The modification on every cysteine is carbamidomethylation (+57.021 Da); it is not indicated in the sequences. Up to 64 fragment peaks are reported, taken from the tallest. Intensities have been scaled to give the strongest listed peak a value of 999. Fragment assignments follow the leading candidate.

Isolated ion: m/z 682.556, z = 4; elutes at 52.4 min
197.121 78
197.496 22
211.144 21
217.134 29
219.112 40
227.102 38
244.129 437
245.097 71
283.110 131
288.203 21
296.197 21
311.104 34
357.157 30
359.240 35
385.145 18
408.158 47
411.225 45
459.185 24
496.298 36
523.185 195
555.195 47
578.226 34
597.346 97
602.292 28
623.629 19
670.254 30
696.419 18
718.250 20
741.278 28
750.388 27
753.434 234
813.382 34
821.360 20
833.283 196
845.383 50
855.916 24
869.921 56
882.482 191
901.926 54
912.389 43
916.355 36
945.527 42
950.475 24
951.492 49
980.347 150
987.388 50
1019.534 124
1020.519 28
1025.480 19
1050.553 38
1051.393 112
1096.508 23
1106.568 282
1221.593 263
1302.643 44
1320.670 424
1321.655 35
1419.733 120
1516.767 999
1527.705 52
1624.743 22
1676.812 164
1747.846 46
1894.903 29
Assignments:
ion	m/z
y2 +LR	288.203
y3 +A	359.240
y4 +H	496.298
y5 +T	597.346
y6 +V	696.419
y7 +G	753.434
y8 +E	882.482
y9 +H	1019.534
y10 +S	1106.568
y11 +D	1221.593
y12 +V	1320.670
y13 +V	1419.733
y14 +P	1516.767
y15 +C	1676.812
y16 +A	1747.846
y17 +F	1894.903
b2 +M[+15.9949]Y	311.104
b3 +P	408.158
b4 +M[+15.9949]	555.195
b5 +Y	718.250
b6 +D	833.283
b7 +F	980.347
b8 +A	1051.393
y11-H2O++	602.292
y12-H2O	1302.643
y14-NH3++	750.388
b7-CH4SO	916.355
b8-CH4SO	987.388
a2	283.110
FA internal	219.112
PM[+15.9949] internal	245.097
PVV internal	296.197
CPV internal	357.157
PVVD internal	411.225
PM[+15.9949]YD internal	523.185
PM[+15.9949]YDF internal	670.254
Proposed peptide: M[+15.9949]YPM[+15.9949]YDFACPVVDSHEGVTHALR [99%]
Elemental formula: C119H175N31O37S3; Bonds covered: 20 of 22; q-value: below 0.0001; Species: Sordaria macrospora; Residues the ladder does not order: M1-Y2, L22-R23

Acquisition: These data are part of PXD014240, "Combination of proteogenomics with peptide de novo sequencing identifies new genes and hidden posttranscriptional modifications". The material is from Sordaria macrospora. The sample: strain: R19027 (wild type); genotype: wild type; genome: PRJNA391581; material: mycelium; time: 7 days; medium: BMM liquid medium; method: trypsin digestion, pH 8. Enzyme used for proteolysis: trypsin.